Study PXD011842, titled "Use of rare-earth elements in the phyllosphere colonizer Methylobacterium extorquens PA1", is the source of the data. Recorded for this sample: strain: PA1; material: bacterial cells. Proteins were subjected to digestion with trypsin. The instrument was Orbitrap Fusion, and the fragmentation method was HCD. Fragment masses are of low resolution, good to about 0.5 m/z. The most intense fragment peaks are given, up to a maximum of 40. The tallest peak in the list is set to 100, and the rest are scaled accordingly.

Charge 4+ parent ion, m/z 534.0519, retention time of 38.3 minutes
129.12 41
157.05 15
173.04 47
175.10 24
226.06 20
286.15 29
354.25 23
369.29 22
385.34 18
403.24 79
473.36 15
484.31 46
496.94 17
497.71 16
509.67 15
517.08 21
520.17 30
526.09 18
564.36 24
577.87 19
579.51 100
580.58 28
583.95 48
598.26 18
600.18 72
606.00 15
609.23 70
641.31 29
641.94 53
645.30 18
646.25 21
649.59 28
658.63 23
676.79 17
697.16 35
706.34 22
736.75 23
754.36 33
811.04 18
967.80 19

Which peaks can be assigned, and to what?
175.10 (y_1 +R), 369.29 (y_3 +PP), 579.51 (y_5 +PL), 484.31 (y_8²⁺ +PYK), 520.17 (y_9²⁺ +A), 598.26 (y_11²⁺ +GV), 641.31 (y_12²⁺ +S), 754.36 (y_14²⁺ +PQ), 811.04 (y_15²⁺ +N), 645.30 (y_18³⁺ +ALK), 385.34 (b_4), 706.34 (b_7-H2O), 173.04 (a_2), 583.95 (b_12²⁺ or y_16³⁺), 580.58 (y_5 M+1)

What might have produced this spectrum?
  EAALKNPQSGVAPYKPLPPR (99%)